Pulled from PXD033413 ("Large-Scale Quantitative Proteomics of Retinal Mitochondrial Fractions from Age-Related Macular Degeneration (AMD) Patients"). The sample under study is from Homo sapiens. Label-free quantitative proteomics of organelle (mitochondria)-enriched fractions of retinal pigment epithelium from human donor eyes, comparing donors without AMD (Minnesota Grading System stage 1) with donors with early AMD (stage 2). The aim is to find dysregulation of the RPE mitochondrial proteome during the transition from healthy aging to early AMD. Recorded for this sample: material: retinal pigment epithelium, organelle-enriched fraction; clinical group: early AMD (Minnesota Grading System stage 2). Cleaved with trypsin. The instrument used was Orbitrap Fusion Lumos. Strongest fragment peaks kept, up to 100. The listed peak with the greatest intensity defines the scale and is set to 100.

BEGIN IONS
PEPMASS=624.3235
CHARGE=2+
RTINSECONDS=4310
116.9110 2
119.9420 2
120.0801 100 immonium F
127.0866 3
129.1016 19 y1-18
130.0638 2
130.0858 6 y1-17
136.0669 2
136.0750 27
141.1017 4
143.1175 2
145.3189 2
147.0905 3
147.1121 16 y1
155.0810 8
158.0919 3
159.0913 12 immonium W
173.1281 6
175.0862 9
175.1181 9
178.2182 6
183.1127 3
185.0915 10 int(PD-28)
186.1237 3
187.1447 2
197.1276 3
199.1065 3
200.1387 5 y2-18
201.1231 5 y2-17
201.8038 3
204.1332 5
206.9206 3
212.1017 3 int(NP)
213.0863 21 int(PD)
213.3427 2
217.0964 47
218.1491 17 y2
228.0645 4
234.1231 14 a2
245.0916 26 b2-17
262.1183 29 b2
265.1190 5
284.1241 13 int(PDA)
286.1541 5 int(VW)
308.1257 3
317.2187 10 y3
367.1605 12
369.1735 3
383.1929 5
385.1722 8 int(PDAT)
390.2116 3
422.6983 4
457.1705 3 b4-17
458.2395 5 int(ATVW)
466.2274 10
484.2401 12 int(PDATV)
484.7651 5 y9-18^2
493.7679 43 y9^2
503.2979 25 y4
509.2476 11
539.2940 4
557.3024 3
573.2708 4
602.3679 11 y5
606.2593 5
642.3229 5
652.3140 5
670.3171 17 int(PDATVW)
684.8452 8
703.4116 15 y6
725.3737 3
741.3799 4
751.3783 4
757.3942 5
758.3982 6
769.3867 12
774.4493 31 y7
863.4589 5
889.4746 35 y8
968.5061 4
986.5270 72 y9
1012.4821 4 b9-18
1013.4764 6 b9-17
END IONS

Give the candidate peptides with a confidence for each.
FNPDATVWVAK (confidence 99%)

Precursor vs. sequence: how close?
Since the calculated m/z is 624.3246, the error works out to -1.7 ppm.

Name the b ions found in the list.
b2.

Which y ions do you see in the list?
y1, y2, y3, y4, y5, y6, y7, y8 and y9.

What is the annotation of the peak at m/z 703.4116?
The peak at m/z 703.4116 comes from y6, that is, the last 6 residues (TVWVAK), charge 1+.